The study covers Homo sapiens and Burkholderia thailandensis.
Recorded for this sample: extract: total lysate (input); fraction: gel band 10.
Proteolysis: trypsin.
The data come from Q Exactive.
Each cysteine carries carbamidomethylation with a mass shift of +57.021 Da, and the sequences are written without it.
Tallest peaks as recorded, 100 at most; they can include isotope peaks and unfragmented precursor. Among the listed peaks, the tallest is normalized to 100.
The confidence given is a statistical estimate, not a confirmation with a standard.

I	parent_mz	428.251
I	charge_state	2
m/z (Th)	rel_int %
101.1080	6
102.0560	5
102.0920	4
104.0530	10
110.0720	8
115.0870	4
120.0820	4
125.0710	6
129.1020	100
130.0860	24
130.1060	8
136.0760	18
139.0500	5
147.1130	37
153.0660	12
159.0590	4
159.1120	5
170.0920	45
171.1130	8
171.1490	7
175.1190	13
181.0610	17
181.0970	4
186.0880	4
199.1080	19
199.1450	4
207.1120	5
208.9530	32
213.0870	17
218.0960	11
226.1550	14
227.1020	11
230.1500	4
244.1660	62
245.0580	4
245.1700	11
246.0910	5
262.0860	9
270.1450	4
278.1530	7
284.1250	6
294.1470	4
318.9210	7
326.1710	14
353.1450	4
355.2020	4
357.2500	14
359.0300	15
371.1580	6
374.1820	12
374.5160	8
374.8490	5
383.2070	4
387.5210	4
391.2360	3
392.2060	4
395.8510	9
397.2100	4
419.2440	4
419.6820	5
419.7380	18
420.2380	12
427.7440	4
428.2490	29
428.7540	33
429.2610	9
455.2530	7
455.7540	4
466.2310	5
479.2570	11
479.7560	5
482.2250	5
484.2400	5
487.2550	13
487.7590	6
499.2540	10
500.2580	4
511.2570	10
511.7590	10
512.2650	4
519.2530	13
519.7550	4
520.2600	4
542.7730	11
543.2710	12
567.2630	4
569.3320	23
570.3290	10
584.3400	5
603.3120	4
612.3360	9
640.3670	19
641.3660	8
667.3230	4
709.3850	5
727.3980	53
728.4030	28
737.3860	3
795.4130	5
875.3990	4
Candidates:
#1 KPEEKPK - firm, 98%
Modified residues: none
Calculated mass: 854.4862 Da
Backbone bonds with an ion: 6 of 6
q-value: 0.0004
Observed mass: 854.487 Da
Order not shown by the fragments: none
Ions assigned:
mz,ion
101.1080,a_1
102.0560,E immonium
129.1020,y_1-18
130.0860,y_1-17
130.1060,y_1-18 isotope
147.1130,y_1
226.1550,b_2
244.1660,y_2
245.1700,y_2 isotope
355.2020,b_3
419.2440,prec-18^2+
419.7380,prec-17^2+
420.2380,prec-17^2+ isotope
428.2490,prec^2+
466.2310,b_4-18
484.2400,b_4
584.3400,a_5
612.3360,b_5
709.3850,b_6
727.3980,y_6
728.4030,y_6 isotope